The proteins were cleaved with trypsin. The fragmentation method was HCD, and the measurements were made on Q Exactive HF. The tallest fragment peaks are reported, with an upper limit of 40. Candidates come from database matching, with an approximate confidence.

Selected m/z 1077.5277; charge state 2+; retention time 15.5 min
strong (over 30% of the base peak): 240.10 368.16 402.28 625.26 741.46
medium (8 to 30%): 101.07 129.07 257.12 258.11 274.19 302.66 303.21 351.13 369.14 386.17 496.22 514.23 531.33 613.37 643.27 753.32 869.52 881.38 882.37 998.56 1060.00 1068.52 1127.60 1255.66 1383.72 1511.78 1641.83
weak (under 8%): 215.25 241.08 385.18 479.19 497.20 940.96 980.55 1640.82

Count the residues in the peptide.
17 residues long.

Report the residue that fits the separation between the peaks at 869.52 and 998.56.
Between the peaks lies a gap of 129.04, matching glutamate (E), for which the residue mass is 129.04.

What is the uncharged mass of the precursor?
Applying (m/z − 1.00728) × 2 yields 2153.041 Da.

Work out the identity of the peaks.
101.07 is immonium Q, 240.10 is b2-H2O, 241.08 is b2-NH3, 257.12 is internal QQ, 258.11 is b2, 303.21 is y2, 368.16 is b3-H2O, 369.14 is b3-NH3, 385.18 is internal QQQ, 386.17 is b3, 402.28 is y3, 496.22 is b4-H2O, 497.20 is b4-NH3, 514.23 is b4, 531.33 is y4, 625.26 is b5-H2O, 643.27 is b5, 741.46 is y6, 753.32 is b6-H2O, 869.52 is y7, 881.38 is b7-H2O, 980.55 is y8-H2O, 998.56 is y8, 1068.52 is prec-H2O++, 1127.60 is y9, 1255.66 is y10, 1383.72 is y11, 1511.78 is y12, 1640.82 is y13, 1641.83 is y13 iso1

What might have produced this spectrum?
EQQQEQQQEEQPLEVRK
Reliability: high